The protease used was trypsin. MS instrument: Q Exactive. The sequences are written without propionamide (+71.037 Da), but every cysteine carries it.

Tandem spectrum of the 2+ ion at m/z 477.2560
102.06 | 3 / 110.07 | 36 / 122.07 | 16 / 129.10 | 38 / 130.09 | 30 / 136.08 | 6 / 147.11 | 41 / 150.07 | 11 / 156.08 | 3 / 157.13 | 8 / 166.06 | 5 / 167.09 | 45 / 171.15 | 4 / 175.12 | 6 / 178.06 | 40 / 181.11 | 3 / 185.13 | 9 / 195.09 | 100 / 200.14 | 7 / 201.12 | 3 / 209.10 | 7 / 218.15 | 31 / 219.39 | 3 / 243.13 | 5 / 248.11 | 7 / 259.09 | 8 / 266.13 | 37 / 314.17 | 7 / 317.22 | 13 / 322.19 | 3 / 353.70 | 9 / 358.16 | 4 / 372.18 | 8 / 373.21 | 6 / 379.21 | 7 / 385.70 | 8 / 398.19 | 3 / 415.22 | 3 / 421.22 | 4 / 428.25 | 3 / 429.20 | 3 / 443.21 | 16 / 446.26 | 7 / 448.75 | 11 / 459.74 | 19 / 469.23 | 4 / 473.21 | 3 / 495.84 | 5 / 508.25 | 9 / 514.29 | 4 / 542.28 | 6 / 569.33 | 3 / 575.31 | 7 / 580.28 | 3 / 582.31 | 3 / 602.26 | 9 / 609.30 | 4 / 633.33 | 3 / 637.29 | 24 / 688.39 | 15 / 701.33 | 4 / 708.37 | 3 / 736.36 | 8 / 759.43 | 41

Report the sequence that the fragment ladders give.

The precursor is at m/z 477.2560, its charge is 2+, and its neutral mass is 952.497 Da.

y ladder (C-terminus first), start = water + proton (19.018):
y1 147.11: +128.09 = K
y2 218.15: +71.04 = A
y3 317.22: +99.07 = V
y4 446.26: +129.04 = E
y5 575.31: +129.05 = E
y6 688.39: +113.08 = L/I
y7 759.43: +71.04 = A
Difference between MH+ and the last y ion: 194.07 = a gap consistent with G + H

For the b series, read from the N-terminus and start from a proton (1.007):
b2 195.09: +194.08 = a gap consistent with G + H
b3 266.13: +71.04 = A
b4 379.21: +113.08 = L/I
b5 508.25: +129.04 = E
b6 637.29: +129.04 = E
b7 736.36: +99.07 = V
What remains between the final b ion and the whole peptide (MH+, less water)? 199.13 = a gap consistent with A + K

These singly charged ions give only part of the sequence: {194.08}ALEEVAK. Read L as L or I.

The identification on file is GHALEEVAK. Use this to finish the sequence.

194.08 Da is GH, whose residues add up to 194.080.
Calculated mass 952.498 Da; observed 952.497 Da.

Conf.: very high
Fragment ions:
102.06 → imm E
110.07 → imm H
129.10 → y1-18
130.09 → y1-17
147.11 → y1
157.13 → int. AL-28
167.09 → a2
181.11 → int. HA-28
185.13 → int. AL
195.09 → b2
200.14 → y2-18
201.12 → y2-17
209.10 → int. HA
218.15 → y2
243.13 → int. LE
248.11 → b3-18
259.09 → int. EE
266.13 → b3
314.17 → int. ALE
317.22 → y3
322.19 → int. HAL
358.16 → int. EEV
372.18 → int. LEE
379.21 → b4
428.25 → y4-18
429.20 → int. EEVA
443.21 → int. ALEE
446.26 → y4
448.75 → y8(2+)
508.25 → b5
575.31 → y5
609.30 → a6
637.29 → b6
688.39 → y6
708.37 → a7
736.36 → b7
759.43 → y7